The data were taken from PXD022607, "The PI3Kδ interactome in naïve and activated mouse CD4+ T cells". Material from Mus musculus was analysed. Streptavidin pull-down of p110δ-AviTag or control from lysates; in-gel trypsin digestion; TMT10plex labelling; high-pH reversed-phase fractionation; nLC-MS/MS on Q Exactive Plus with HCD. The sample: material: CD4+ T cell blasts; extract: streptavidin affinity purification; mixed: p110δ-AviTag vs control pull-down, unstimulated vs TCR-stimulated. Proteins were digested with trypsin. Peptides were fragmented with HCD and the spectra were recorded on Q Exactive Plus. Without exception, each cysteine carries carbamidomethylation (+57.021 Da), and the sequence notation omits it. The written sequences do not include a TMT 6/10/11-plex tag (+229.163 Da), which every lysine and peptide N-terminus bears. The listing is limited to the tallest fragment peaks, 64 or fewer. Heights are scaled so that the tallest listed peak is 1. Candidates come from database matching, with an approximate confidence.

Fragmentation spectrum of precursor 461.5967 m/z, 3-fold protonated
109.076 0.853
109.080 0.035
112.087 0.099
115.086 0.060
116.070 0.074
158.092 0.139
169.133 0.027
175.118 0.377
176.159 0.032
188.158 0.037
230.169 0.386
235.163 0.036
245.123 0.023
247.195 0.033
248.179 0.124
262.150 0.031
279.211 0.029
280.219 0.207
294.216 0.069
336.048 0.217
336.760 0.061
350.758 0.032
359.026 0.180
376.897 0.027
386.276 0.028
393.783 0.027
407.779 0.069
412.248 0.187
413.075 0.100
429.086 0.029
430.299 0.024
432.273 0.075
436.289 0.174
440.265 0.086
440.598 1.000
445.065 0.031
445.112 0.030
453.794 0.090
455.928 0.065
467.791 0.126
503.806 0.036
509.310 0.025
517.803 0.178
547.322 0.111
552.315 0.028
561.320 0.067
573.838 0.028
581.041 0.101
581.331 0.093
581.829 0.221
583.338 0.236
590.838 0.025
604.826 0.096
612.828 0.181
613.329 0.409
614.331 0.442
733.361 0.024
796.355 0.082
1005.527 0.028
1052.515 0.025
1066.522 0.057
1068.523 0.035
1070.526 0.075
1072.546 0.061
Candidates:
  KGGLGM[Dioxidation]SSR, high, 90%
Modifications: dioxidation on M6
Formula: C51[13C]8H105N15[15N]2O18S
Precursor mass error: -5.1 ppm
Intensity explained: 22%
Bonds covered: 6 of 8
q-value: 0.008
From protein: Rho guanine nucleotide exchange factor 1 (Arhgef1, Q61210)
Observed mass: 1381.768 Da
Residues whose order the peaks leave open: G2-L4
Peaks accounted for:
112.087 → immonium R-NH3
158.092 → y1-NH3
175.118 → y1
230.169 → intact tag
245.123 → y2-NH3
262.150 → y2
294.216 → b1++
407.779 → b4++
436.289 → b5++
517.803 → b6++
552.315 → b7-H2O++
561.320 → b7++
796.355 → y8